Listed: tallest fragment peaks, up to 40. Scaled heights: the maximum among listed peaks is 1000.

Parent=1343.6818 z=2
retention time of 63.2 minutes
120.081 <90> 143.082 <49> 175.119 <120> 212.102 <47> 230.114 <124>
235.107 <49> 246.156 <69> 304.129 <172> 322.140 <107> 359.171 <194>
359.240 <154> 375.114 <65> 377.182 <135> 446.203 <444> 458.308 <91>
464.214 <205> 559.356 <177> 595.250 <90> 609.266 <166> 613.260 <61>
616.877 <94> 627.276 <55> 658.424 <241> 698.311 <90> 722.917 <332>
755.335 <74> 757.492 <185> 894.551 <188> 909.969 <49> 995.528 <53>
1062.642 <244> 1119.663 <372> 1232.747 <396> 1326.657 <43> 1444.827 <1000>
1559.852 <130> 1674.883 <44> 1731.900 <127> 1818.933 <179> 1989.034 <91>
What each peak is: y1 +R (175.119); y2 +A (246.156); y3 +I (359.240); y4 +V (458.308); y5 +T (559.356); y6 +V (658.424); y7 +V (757.492); y8 +H (894.551); y10 +PA (1062.642); y11 +G (1119.663); y12 +L (1232.747); y14 +PD (1444.827); y14(2+) (722.917); y15 +D (1559.852); y16 +D (1674.883); y17 +G (1731.900); y18 +S (1818.933); y18(2+) (909.969); y20 +GL (1989.034); b1 +(+43.01)-V (143.082); b2 +S (230.114); b3 +F (377.182); b4 +S (464.214); b5 +Y (627.276); b6 +A (698.311); b7 +G (755.335); b2-H2O (212.102); b3-H2O (359.171); b4-H2O (446.203); b5-H2O (609.266); internal SF (235.107); internal SFS-H2O (304.129); internal SFS (322.140); internal SGDD (375.114); imm F (120.081)
Potential peptides: {"(+43.01)-VSFSYAGLSGDDPDLGPAHVVTVIAR": "99%"}
Modified residues: carbamylation on the N-terminus
Monoisotopic mass: 2685.3398 Da
Precursor error: +3.4 ppm
Organism: Homo sapiens
Measured neutral mass: 2685.349 Da
Order not fixed by the main ion series: P13-D14, P17-A18

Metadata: Organism: Homo sapiens. Recorded for this sample: clinical group: histologically normal; time: fetal; material: testis; extract: basic reversed-phase peptide fractionation; method: basic reversed-phase fractionation, LTQ Orbitrap Elite; fraction: 22. The digesting enzyme was trypsin. MS/MS fragmentation: HCD.